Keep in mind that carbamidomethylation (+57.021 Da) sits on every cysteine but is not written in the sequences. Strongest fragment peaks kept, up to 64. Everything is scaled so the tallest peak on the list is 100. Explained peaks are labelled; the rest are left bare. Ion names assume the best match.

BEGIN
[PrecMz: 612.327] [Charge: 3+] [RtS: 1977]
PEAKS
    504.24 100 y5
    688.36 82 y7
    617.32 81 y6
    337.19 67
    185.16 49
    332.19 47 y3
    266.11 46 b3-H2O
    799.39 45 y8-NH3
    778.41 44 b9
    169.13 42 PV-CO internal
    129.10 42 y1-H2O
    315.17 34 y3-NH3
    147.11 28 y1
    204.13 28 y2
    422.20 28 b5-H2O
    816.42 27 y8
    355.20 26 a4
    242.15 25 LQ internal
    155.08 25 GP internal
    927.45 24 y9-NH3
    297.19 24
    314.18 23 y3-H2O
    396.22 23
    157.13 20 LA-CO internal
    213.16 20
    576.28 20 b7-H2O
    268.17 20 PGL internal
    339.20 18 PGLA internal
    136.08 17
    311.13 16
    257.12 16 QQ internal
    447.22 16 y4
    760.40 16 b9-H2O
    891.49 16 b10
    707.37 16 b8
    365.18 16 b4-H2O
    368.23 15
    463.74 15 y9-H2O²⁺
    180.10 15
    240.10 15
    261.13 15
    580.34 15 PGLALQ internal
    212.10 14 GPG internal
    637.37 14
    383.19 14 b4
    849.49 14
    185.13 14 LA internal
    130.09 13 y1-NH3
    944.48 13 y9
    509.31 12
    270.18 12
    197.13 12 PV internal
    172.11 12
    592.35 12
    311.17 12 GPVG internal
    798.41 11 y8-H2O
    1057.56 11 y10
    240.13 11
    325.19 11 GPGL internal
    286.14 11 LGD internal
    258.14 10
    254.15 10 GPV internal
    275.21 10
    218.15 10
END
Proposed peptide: EGPVGPGLALQQALGDQGK
Posterior probability: 0.99
Mods: none; Bond coverage: 12 of 18; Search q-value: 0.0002; Organism: Coprothermobacter proteolyticus; Precursor neutral mass: 1833.959 Da

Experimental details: The sample: organism: SEM1b microbial consortium (Ruminiclostridium thermocellum, Coprothermobacter proteolyticus, Methanothermobacter thermautotrophicus and others); material: cells from culture; medium: spruce cellulose medium; time: 13 h. Digestion protease: trypsin. Instrument used: Q Exactive. Fragmentation used: HCD.